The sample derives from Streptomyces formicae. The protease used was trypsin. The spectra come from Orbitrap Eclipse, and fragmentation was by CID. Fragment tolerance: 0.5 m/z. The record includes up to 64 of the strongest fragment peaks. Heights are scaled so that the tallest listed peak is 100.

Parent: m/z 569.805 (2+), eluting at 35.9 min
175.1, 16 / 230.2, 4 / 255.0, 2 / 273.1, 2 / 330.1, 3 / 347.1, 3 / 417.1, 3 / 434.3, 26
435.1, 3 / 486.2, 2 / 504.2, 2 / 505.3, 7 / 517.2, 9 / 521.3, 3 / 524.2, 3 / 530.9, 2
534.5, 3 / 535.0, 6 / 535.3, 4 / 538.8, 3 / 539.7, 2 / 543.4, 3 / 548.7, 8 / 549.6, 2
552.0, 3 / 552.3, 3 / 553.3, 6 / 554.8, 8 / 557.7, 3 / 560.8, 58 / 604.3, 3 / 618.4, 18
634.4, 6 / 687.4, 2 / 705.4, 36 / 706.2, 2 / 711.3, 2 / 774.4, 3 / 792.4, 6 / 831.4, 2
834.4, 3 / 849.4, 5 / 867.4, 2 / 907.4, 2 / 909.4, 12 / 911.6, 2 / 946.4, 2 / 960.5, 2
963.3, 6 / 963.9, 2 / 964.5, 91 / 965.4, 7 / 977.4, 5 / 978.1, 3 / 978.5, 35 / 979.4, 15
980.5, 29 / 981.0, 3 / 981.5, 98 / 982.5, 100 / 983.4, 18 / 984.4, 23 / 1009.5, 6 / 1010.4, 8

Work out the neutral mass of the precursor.
1137.595 Da. Working: subtract the proton mass 1.00728 from the m/z, then multiply by 2.

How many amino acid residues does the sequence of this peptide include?
Residue count: 8.

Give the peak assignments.
175.1 is y1, 347.1 is y3, 521.3 is y5, 634.4 is y6, 705.4 is y7, 505.3 is b2, 618.4 is b3, 792.4 is b5, 849.4 is b6, 964.5 is b7, 330.1 is y3-17, 417.1 is y4-17, 504.2 is y5-17, 774.4 is b5-18, 831.4 is b6-18, 434.3 is b1 or y4, 560.8 is parent-18^2+, 965.4 is b7 M+1

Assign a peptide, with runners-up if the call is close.
[TMTpro]-EALSSGDR [almost certain]

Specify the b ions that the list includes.
b2, b3, b5, b6 and b7.

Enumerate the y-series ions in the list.
y1, y3, y5, y6 and y7.